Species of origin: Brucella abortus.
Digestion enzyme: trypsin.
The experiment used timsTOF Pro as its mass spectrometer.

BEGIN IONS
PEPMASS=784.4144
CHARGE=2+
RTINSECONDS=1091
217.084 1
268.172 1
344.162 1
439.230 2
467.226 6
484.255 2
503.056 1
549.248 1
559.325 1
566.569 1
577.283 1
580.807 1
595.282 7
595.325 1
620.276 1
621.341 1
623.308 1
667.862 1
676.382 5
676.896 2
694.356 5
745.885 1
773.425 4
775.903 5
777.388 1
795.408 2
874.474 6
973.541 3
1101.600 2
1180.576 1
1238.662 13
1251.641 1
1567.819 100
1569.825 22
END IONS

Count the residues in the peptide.
15 residues long.

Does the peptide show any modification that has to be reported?
Nope.

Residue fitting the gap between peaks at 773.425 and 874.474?
The residue mass of threonine (T) is 101.048, which matches the gap of 101.049.

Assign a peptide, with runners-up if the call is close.
SEIHQVTGSQIAAAR
Est. probability: 0.99
Competing matches: none

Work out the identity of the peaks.
parent	1567.819
y12	1238.662
b5	595.282
b4	467.226
y9	874.474
b6	694.356
parent-NH3²⁺	775.903
y13²⁺	676.382
y8	773.425
y10	973.541
y11	1101.600
a4	439.230
b7	795.408
b7-H2O	777.388
b12	1251.641
b11	1180.576
y13-NH3²⁺	667.862
b5-H2O	577.283
b2	217.084

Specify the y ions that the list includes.
y8, y9, y10, y11, y12 and y13.

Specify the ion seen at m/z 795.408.
Identity of m/z 795.408: b7 - the first 7 residues (SEIHQVT), charge 1+.

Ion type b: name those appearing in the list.
b2, b4, b5, b6, b7, b11 and b12.